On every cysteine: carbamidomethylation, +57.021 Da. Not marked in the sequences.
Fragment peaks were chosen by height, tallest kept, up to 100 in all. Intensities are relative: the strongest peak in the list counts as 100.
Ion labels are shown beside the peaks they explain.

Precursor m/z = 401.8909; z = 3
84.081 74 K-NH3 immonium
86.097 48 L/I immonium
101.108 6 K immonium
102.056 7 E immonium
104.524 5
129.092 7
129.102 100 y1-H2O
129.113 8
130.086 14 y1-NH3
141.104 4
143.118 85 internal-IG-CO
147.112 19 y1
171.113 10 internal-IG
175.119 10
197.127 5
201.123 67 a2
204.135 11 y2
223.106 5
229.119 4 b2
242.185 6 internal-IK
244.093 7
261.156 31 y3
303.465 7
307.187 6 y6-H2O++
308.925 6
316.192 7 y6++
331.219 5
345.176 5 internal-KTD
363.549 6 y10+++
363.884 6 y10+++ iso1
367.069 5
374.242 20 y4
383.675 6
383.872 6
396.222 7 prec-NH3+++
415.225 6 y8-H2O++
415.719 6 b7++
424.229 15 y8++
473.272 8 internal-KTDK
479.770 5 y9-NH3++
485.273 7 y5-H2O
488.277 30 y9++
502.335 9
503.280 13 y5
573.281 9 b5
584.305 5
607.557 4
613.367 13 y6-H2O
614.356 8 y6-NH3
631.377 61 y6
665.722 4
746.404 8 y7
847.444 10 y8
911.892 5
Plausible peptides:
  DIKTDKEIGGK [almost certain]
Modifications: none; Theoretical neutral mass: 1202.6507 Da; Bond coverage: 10 of 10; Protein match: Lipoprotein (BATR1942_13985, A0ABM5M0W3); Residues: 29-39; Taxon: Bacillus atrophaeus; Order not fixed by the main ion series: none

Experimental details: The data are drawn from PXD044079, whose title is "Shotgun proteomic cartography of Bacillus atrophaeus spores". Taxonomy: Bacillus atrophaeus ATCC 9372. Sample conditions: strain: ATCC 9372; material: spores; extract: SDS-PAGE single band, trypsin digest. Enzyme: trypsin. Analysis was carried out on Q Exactive HF.